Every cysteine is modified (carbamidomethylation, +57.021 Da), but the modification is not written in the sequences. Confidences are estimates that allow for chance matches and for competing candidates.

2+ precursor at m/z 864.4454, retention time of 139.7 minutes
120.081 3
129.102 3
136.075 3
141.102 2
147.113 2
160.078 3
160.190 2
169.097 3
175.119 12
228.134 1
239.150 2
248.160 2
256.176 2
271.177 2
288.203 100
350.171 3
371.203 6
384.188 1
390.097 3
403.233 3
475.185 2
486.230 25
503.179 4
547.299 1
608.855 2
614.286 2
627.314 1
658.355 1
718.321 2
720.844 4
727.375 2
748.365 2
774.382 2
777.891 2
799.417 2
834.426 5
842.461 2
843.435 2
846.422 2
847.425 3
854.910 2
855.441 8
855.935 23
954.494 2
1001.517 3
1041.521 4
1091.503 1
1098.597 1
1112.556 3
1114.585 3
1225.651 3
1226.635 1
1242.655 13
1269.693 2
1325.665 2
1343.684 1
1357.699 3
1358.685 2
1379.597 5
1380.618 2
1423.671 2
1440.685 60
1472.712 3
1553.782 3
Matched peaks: y2 = 288.203, b13 = 1440.685, b4 = 486.230, precursor-NH3^2 = 855.935, y11 = 1242.655, y1 = 175.119, precursor-H2O^2 = 855.441, b3 = 371.203, b13^2 = 720.844, y9 = 1001.517, y12 = 1357.699, b14 = 1553.782, Imm-F = 120.081, y13 = 1472.712, y10 = 1114.585, y11-NH3 = 1225.651, y3 = 403.233, b2-NH3 = 239.150, y6 = 774.382, b2 = 256.176, b12 = 1325.665, b5 = 614.286, b13-NH3 = 1423.671, b6 = 727.375, y2-NH3 = 271.177, b9 = 954.494, y5 = 627.314, int LGG = 228.134, b7-NH3^2 = 384.188
Putative peptide: VRDDQLGGIFSHDIR - firm, 99%
Elemental formula: C74H118N24O24
Calculated mass: 1726.8751 Da
Error: +0.7 ppm
Share of listed intensity explained: 79%
Cleavages seen: 10 of 14
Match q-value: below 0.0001
Order not shown by the fragments: V1-R2, G7-I9, S11-H12

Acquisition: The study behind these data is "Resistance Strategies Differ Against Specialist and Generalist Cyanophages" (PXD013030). Sample details: organism: Synechococcus; treatment: uninfected. Protein cleavage by trypsin. The instrument in this experiment was Q Exactive; ions were fragmented by HCD.